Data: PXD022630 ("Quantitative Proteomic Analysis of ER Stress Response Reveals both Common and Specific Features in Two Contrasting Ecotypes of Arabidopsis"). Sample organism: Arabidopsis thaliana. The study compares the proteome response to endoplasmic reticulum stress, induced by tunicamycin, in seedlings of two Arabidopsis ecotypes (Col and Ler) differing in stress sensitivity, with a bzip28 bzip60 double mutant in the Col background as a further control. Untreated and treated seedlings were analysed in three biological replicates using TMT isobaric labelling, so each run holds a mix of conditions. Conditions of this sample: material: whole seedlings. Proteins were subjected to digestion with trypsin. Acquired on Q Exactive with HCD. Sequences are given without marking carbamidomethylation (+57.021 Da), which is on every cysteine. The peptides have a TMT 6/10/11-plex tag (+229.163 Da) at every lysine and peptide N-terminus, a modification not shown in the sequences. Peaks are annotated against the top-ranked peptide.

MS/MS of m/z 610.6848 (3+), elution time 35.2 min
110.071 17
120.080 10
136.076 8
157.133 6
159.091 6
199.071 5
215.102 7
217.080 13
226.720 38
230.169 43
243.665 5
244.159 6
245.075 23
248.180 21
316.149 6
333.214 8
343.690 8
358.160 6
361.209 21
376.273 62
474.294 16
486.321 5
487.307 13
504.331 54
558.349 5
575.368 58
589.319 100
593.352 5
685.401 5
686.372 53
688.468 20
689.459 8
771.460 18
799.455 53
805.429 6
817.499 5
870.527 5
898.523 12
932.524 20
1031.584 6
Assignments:
376.273 y1
504.331 y2
575.368 y3
817.499 y5
932.524 y6
1031.584 y7
361.209 b1
474.294 b2
589.319 b3
686.372 b4
799.455 b5
898.523 b6
486.321 y2-H2O
487.307 y2-NH3
244.159 y2-NH3(2+)
558.349 y3-NH3
333.214 a1
771.460 a5
870.527 a6
215.102 int VN[Deamidated]
217.080 int N[Deamidated]E-CO
245.075 int N[Deamidated]E
358.160 int N[Deamidated]EL
230.169 cleaved tag
Top hit: MIDPIVN[Deamidated]ELAQK
Certainty: very strong
Modifications: deamidation on N7; Theoretical neutral mass: 1829.0374 Da; Precursor error: -2.6 ppm; Intensity explained: 78%; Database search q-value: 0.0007